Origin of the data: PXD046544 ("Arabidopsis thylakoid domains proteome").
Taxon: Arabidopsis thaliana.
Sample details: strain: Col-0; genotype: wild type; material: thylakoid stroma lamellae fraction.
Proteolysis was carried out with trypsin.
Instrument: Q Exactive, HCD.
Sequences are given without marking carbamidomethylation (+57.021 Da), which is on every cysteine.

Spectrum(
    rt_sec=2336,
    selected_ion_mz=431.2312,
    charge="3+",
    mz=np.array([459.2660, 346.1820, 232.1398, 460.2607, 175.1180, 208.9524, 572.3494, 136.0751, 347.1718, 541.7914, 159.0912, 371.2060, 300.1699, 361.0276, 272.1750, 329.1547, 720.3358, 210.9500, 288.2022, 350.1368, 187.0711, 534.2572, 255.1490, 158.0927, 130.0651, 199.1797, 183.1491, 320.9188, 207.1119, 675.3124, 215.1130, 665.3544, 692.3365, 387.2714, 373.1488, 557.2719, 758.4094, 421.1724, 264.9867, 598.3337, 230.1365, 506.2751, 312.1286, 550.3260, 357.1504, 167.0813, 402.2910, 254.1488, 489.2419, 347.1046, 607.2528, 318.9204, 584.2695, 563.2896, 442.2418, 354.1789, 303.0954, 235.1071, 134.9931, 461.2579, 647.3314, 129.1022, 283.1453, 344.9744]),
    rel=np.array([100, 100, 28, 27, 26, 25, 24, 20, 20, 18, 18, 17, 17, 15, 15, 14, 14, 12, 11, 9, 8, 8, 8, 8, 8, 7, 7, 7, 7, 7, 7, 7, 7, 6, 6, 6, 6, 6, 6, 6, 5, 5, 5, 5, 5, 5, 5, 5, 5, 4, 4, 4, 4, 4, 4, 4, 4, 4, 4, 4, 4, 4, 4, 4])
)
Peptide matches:
#1 WLAYGEIINGR (confidence 99%)
PTMs: none
Formula: C60H90N16O16
Calculated mass: 1290.6721 Da
Error: -0.2 ppm
Cleavages seen: 8 of 10
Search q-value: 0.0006
Precursor neutral mass: 1290.672 Da
Explained peaks: 175.1180 (y1), 232.1398 (y2), 346.1820 (y3), 459.2660 (y4), 230.1365 (y4++), 572.3494 (y5), 758.4094 (y7), 300.1699 (b2), 371.2060 (b3), 720.3358 (b6), 158.0927 (y1-NH3), 215.1130 (y2-NH3), 329.1547 (y3-NH3), 442.2418 (y4-NH3), 272.1750 (a2), 692.3365 (a6), 187.0711 (internal GE), 207.1119 (internal AY-CO), 235.1071 (internal AY), 421.1724 (internal AYGE), 136.0751 (imm Y), 159.0912 (imm W)